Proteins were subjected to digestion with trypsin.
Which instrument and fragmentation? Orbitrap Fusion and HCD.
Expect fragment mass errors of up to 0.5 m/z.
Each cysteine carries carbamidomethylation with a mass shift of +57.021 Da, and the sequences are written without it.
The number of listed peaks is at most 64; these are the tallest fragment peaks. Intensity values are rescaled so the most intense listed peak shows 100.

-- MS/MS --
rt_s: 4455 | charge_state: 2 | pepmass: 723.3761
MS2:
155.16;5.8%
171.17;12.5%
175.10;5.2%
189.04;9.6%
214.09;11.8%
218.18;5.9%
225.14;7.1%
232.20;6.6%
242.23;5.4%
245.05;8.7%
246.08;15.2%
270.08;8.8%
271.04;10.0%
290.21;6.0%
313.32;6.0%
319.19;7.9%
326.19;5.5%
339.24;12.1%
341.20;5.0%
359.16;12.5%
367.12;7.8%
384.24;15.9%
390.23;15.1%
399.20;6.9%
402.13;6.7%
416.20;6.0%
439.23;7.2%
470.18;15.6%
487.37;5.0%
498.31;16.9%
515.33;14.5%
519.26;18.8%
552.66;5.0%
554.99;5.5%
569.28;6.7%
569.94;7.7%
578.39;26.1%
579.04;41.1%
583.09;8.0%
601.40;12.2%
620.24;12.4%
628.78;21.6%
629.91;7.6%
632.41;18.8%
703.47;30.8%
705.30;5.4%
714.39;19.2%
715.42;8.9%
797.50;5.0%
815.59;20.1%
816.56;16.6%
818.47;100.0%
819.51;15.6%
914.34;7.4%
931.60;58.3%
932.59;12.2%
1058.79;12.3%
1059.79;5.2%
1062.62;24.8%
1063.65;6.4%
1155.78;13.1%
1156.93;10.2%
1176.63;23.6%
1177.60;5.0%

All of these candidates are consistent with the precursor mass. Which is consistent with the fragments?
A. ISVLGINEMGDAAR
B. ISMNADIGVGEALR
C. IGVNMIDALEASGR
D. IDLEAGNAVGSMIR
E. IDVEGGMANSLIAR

Choose C, IGVNMIDALEASGR.

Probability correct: 99%
Fragment annotation: 171.17 -> b2 | 175.10 -> y1 | 232.20 -> y2 | 242.23 -> a3 | 319.19 -> y3 | 367.12 -> b4-NH3 | 384.24 -> b4 | 390.23 -> y4 | 487.37 -> a5 | 498.31 -> b5-NH3 | 515.33 -> b5 | 519.26 -> y5 | 632.41 -> y6 | 703.47 -> y7 | 714.39 -> p-H2O 2+ | 797.50 -> b8-NH3 | 818.47 -> y8 | 819.51 -> y8 13C | 931.60 -> y9 | 932.59 -> y9 13C | 1062.62 -> y10 | 1063.65 -> y10 13C | 1176.63 -> y11 | 1177.60 -> y11 13C